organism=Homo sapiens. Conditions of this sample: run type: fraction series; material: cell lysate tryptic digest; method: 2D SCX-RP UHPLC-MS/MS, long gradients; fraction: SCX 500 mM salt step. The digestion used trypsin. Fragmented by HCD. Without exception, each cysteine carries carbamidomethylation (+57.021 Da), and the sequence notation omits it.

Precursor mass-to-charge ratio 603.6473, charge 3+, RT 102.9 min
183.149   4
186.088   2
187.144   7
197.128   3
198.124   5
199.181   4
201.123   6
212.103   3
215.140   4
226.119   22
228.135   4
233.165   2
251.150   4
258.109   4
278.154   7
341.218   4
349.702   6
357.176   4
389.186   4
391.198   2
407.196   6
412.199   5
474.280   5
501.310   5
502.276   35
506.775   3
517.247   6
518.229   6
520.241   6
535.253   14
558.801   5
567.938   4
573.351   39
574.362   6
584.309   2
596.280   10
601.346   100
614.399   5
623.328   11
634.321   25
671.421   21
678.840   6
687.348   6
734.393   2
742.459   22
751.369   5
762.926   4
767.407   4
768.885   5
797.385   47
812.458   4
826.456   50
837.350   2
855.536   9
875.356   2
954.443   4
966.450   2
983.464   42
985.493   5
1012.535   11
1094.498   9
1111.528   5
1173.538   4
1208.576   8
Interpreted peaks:
- 278.154: y2
- 407.196: y3
- 535.253: y4
- 634.321: y5
- 797.385: y6
- 983.464: y7
- 1111.528: y8
- 1208.576: y9
- 502.276: b4
- 601.346: b5
- 349.702: b6^2+
- 826.456: b7
- 1012.535: b8
- 506.775: b8^2+
- 389.186: y3-18
- 517.247: y4-18
- 518.229: y4-17
- 1094.498: y8-17
- 596.280: y9-17^2+
- 474.280: a4
- 573.351: a5
- 197.128: int VP
- 198.124: int PQ-28
- 226.119: int PQ
- 228.135: int VQ
- 258.109: int QQ[Deamidated]
- 357.176: int VQQ[Deamidated]
- 391.198: int YVQ
- 412.199: int PQW
- 520.241: int YVQQ[Deamidated]
Call: RPTFVPQWYVQQ[Deamidated]MK (confidence 0.95)
PTMs: deamidation on Q12 | Formula: C85H125N21O21S | Error: +6.7 ppm | Explained intensity: 73% | Backbone bonds with an ion: 9 of 13 | Observed mass: 1807.920 Da